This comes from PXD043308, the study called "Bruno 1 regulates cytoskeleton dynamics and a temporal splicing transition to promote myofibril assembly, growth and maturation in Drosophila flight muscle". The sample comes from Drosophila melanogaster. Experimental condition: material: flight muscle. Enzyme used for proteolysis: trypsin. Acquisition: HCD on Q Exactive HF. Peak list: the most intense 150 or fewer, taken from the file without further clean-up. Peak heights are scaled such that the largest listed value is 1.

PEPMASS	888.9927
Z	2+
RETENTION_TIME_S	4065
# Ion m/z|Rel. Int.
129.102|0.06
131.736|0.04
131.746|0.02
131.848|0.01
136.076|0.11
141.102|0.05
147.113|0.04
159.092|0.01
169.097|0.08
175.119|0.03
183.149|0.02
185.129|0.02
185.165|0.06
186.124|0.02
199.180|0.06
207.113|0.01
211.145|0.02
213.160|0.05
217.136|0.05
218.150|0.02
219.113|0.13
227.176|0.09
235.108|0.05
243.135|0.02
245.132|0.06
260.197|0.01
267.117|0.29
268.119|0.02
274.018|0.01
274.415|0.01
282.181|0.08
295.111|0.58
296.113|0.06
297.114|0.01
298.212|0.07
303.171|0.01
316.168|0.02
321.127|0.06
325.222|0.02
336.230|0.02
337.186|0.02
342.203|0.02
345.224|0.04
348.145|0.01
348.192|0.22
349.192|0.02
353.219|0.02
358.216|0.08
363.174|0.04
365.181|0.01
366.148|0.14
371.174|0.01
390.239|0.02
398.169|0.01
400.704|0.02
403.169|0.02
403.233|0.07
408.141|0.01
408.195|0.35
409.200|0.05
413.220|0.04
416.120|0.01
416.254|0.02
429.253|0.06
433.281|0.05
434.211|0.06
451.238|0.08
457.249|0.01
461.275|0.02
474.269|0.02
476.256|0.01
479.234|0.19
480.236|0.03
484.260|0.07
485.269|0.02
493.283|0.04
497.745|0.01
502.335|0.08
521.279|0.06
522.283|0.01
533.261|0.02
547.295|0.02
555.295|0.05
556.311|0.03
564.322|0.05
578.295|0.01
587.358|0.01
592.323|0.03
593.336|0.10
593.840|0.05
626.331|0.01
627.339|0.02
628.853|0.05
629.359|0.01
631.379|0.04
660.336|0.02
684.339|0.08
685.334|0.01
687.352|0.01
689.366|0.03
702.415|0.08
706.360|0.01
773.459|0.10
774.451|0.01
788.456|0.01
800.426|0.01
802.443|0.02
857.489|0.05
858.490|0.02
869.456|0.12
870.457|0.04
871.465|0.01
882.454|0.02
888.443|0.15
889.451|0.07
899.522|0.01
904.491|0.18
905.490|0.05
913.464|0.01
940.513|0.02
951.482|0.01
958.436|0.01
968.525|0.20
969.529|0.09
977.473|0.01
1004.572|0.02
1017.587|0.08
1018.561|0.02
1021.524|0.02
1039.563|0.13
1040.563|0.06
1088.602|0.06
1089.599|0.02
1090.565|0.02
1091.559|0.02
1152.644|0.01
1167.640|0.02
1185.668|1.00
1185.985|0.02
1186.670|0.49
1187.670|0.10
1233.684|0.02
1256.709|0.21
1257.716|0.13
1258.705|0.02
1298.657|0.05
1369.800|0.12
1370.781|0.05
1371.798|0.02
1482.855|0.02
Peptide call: YMILAPAIMAAEK[+57.0215]VAK, 0.75
Observed mass: 1775.971 Da
Peak annotations:
y1-H2O 129.102
imm Y 136.076
int. AP-CO 141.102
y1 147.113
int. AP 169.097
int. LA 185.129
int. IL-CO 199.180
int. MI-CO 217.136
y2 218.150
int. IL 227.176
int. MI 245.132
a2 267.117
a2 isotope 268.119
int. LAP 282.181
b2 295.111
b2 isotope 296.113
b2 2nd isotope 297.114
int. ILA 298.212
int. AIM 316.168
int. LAPA 353.219
int. MIL 358.216
b3 408.195
b3 isotope 409.200
int. PAIM 413.220
int. MILA 429.253
int. PAIMA 484.260
int. AEK[+57.0215]V 485.269
a4 493.283
y4 502.335
b4 521.279
b4 isotope 522.283
int. PAIMAA 555.295
a5 564.322
b5 592.323
y11^2 593.336
y11^2 isotope 593.840
y12^2 628.853
y12^2 isotope 629.359
y5 631.379
b6 689.366
y6 702.415
y7 773.459
y8 904.491
y8 isotope 905.490
y9 1017.587
y11 1185.668
y11 isotope 1186.670
y11 2nd isotope 1187.670
y12 1256.709
y12 isotope 1257.716
y13 1369.800